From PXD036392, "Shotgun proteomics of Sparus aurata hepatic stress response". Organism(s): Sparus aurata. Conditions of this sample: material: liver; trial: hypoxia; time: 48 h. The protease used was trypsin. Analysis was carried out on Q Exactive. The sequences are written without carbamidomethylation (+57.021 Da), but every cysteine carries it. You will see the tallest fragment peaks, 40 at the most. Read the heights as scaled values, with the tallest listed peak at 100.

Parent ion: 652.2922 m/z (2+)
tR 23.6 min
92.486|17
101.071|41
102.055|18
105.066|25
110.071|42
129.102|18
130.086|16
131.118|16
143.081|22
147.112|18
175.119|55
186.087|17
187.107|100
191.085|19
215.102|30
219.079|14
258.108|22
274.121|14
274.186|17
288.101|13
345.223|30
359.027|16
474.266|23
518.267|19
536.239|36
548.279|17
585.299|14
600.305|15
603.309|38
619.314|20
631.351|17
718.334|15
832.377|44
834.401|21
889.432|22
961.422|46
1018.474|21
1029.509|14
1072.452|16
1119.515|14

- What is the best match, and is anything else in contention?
  1. DVQENDEEAVR (prob. 0.99)

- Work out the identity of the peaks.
  175.119: y1 +R, 274.186: y2 +V, 345.223: y3 +A, 474.266: y4 +E, 603.309: y5 +E, 718.334: y6 +D, 832.377: y7 +N, 961.422: y8 +E, 215.102: b2 +DV, 585.299: y5-H2O, 1072.452: y9-NH3, 536.239: y9-H2O^2+, 187.107: a2, 258.108: int(QE), 101.071: imm(Q), 102.055: imm(E)

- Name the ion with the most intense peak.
  The peak at m/z 187.107 comes from a2, that is, the first 2 residues (DV), charge 1+, minus CO.

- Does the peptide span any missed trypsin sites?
  Zero.